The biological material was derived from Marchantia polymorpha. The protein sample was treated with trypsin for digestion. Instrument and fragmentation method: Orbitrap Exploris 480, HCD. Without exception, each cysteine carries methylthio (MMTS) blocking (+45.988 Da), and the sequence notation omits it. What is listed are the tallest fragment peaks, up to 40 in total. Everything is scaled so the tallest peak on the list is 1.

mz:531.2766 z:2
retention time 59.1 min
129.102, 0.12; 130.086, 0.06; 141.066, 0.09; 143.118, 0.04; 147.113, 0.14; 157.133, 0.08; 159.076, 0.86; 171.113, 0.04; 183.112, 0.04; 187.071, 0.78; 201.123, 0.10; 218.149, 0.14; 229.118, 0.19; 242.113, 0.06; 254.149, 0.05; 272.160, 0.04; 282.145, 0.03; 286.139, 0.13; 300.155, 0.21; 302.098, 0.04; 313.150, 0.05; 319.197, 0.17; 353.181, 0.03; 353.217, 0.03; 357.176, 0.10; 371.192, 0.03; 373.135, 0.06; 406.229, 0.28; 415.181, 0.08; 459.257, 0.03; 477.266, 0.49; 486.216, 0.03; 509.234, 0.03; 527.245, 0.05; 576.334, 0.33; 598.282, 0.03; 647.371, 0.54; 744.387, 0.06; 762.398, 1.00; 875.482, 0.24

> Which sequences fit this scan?
* DALDAVASTAK | 0.99

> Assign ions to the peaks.
129.102 = y1-H2O; 130.086 = y1-NH3; 143.118 = internal AV-CO; 147.113 = y1; 159.076 = a2; 171.113 = internal AV; 187.071 = b2; 201.123 = y2-NH3; 218.149 = y2; 229.118 = internal LD; 272.160 = a3; 282.145 = b3-H2O; 286.139 = internal DAV; 300.155 = b3; 319.197 = y3; 357.176 = internal DAVA; 371.192 = internal ALDA; 406.229 = y4; 415.181 = b4; 459.257 = y5-H2O; 477.266 = y5; 486.216 = b5; 576.334 = y6; 647.371 = y7; 744.387 = y8-H2O; 762.398 = y8; 875.482 = y9

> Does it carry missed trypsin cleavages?
Zero.

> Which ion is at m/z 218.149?
The peak at m/z 218.149 is the ion y2, which here means the last 2 residues (AK), charge 1+.